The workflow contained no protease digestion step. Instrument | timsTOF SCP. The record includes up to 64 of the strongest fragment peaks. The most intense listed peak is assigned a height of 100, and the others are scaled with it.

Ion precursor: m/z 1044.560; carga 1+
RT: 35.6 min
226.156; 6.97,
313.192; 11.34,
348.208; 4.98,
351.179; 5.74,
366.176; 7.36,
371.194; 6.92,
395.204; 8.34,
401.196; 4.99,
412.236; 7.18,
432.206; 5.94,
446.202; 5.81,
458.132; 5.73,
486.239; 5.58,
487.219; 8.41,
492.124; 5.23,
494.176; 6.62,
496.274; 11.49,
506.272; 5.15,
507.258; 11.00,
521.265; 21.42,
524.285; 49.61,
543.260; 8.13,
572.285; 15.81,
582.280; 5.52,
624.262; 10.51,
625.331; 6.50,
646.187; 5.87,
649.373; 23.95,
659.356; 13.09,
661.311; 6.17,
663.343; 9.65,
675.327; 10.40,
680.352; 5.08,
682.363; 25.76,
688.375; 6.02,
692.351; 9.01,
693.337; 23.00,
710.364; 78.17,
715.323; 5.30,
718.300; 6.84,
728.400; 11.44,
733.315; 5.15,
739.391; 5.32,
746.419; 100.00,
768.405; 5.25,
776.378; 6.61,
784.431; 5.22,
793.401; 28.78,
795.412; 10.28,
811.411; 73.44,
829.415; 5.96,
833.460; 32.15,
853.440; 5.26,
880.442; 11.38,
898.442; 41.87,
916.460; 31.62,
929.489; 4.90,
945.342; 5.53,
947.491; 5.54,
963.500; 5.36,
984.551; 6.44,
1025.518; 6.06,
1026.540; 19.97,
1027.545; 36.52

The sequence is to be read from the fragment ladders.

The uncharged mass of the precursor at m/z 1044.560 (1+) is 1043.553 Da.

We read the y series from the C-terminus, starting from water plus a proton (19.018):
y ion 521.265: +502.247 = unidentified residues
y ion 649.373: +128.108 = K
y ion 746.419: +97.046 = P
y ion 833.460: +87.041 = S
y ion 947.491: +114.031 = N
From the end of the y ladder to the whole peptide (MH+): 97.07 = P

b series, N-terminal end first, starting from the mass of a proton (1.007):
b ion 524.285: +523.278 = unidentified residues
b ion 710.364: +186.079 = W
b ion 811.411: +101.047 = T
b ion 898.442: +87.031 = S
Going from the last b ion to the whole peptide (MH+ minus water): 128.11 = K

The sequence assigned to this spectrum is PNSPKWTSK, and its computed mass is 1043.540 Da.

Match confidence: 99%
Peak assignments: 746.419 (y(6)) | 710.364 (b(6)) | 811.411 (b(7)) | 524.285 (b(5)) | 898.442 (b(8)) | 833.460 (y(7)) | 793.401 (b(7)-H2O) | 682.363 (a(6)) | 649.373 (y(5)) | 693.337 (b(6)-NH3) | 521.265 (y(4)) | 1026.540 (precursor-H2O) | 728.400 (y(6)-H2O) | 880.442 (b(8)-H2O) | 313.192 (internal SPK) | 507.258 (b(5)-NH3) | 692.351 (b(6)-H2O) | 412.236 (internal PKW) | 226.156 (internal PK) | 947.491 (y(8)) | 506.272 (b(5)-H2O) | 929.489 (y(8)-H2O)